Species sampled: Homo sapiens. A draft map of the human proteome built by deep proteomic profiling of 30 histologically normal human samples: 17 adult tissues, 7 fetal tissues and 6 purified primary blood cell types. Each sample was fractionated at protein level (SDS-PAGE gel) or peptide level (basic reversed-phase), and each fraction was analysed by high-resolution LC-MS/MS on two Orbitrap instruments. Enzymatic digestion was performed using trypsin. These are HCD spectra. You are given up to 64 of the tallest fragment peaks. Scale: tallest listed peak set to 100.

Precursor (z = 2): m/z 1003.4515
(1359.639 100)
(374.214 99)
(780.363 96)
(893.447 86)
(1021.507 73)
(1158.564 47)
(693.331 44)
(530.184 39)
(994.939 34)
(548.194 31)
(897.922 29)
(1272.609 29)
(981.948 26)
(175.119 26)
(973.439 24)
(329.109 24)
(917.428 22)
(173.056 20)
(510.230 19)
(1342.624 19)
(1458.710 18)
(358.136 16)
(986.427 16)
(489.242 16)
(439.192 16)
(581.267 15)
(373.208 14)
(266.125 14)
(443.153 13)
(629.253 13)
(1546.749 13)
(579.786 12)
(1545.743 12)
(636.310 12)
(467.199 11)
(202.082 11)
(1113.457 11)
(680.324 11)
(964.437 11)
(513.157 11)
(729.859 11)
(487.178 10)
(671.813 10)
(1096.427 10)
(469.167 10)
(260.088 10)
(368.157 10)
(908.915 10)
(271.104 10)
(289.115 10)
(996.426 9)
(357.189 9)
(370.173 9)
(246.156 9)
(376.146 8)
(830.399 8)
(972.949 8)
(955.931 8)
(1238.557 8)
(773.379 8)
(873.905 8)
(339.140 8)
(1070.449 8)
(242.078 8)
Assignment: [+43.0058]-ESSNSVSNHQLSGFDQAR (99%)
Precursor error: -0.1 ppm | Protein match: HBS1-like protein (HBS1L, Q9Y450) | Residues: 63-80 | Measured neutral mass: 2004.888 Da
Fragment matches: y1 at 175.119 | y2 at 246.156 | y3 at 374.214 | y4 at 489.242 | y5 at 636.310 | y6 at 693.331 | y7 at 780.363 | y8 at 893.447 | y9 at 1021.507 | y10 at 1158.564 | y10²⁺ at 579.786 | y11 at 1272.609 | y12 at 1359.639 | y12²⁺ at 680.324 | y13 at 1458.710 | y13²⁺ at 729.859 | y14 at 1545.743 | y14²⁺ at 773.379 | y15²⁺ at 830.399 | y16²⁺ at 873.905 | y17²⁺ at 917.428 | b1 at 173.056 | b2 at 260.088 | b5 at 548.194 | b10 at 1113.457 | y3-NH3 at 357.189 | y12-NH3 at 1342.624 | y12-NH3²⁺ at 671.813 | y17-NH3²⁺ at 908.915 | b2-H2O at 242.078 | b3-H2O at 329.109 | b4-H2O at 443.153 | b5-H2O at 530.184 | b6-H2O at 629.253 | b10-NH3 at 1096.427 | precursor-NH3²⁺ at 994.939 | SN internal at 202.082 | HQ internal at 266.125 | SSN-H2O internal at 271.104 | SSN internal at 289.115 | SNH internal at 339.140 | SSNS internal at 376.146 | SNHQ internal at 467.199 | y14 iso1 at 1546.749